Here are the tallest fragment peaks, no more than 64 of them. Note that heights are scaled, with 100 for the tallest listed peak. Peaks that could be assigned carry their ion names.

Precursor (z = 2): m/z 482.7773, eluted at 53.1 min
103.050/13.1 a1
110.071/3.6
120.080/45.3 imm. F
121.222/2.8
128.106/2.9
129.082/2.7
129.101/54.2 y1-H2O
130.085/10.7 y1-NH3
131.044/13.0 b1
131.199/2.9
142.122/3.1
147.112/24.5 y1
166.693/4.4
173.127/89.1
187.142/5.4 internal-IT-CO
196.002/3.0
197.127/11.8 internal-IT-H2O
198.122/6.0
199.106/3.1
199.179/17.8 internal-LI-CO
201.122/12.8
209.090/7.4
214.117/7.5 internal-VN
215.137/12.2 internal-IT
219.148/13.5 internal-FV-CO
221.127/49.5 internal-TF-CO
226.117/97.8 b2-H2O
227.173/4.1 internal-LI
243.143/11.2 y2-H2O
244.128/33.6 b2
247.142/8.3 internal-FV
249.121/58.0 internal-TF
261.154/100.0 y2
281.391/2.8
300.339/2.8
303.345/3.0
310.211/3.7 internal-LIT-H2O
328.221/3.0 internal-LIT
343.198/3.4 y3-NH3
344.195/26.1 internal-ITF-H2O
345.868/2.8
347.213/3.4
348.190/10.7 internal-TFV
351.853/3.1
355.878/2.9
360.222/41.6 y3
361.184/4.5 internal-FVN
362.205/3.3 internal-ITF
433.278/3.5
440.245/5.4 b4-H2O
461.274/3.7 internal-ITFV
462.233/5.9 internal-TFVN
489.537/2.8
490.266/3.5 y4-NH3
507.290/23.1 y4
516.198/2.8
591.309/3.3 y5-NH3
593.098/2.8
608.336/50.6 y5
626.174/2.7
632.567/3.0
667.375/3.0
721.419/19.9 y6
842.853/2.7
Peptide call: [Carbamyl]-SLITFVNK
P(correct): 99%
Molecular formula: C44H73N11O13 | Precursor error: +1.2 ppm | Share of listed intensity explained: 81% | Protein's organism: Homo sapiens | Measured neutral mass: 963.540 Da | Stretches of unproven order: none

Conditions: The sample originates from Homo sapiens. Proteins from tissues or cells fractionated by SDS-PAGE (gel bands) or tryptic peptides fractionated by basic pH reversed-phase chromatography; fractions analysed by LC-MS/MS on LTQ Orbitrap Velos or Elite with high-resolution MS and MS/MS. Conditions of this sample: clinical group: histologically normal; time: adult; material: platelets; extract: basic reversed-phase peptide fractionation; method: basic reversed-phase fractionation, LTQ Orbitrap Velos; fraction: 17. Digestion enzyme: trypsin. Fragmentation by HCD.